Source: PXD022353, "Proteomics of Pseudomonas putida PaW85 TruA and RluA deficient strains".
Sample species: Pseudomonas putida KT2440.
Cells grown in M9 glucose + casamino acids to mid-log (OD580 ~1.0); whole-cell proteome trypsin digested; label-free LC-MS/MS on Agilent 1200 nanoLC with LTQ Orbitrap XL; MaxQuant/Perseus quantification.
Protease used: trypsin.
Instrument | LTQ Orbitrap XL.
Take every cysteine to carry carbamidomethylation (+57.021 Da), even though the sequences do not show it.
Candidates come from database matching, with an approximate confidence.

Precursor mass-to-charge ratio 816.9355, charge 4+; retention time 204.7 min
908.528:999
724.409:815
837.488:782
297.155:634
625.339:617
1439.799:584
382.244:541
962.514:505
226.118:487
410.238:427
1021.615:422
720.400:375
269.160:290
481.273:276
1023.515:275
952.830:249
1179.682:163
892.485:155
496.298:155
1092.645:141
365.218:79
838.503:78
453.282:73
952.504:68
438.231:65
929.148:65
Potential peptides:
1. AGPALAAGCTMVLKPASQTPYSALALVELAHR: 90%
Formula: C144H238N40O42S2
Backbone bonds with an ion: 14 of 31
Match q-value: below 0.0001
Organism: Pseudomonas putida
Observed mass: 3263.713 Da
Stretches of unproven order: A1-P3, A7-K14, P15-T19, P20-Y21, L29-R32
Peak identities:
* 226.12 = b3
* 269.16 = a4
* 297.16 = b4
* 382.24 = a5
* 410.24 = b5
* 453.28 = a6
* 481.27 = b6
* 496.30 = y4
* 625.34 = y5
* 720.40 = y13^2+
* 724.41 = y6
* 837.49 = y7
* 908.53 = y8
* 952.50 = y27^3+
* 962.51 = y18^2+
* 1021.62 = y9
* 1092.65 = y10
* 1179.68 = y11
* 1439.80 = y13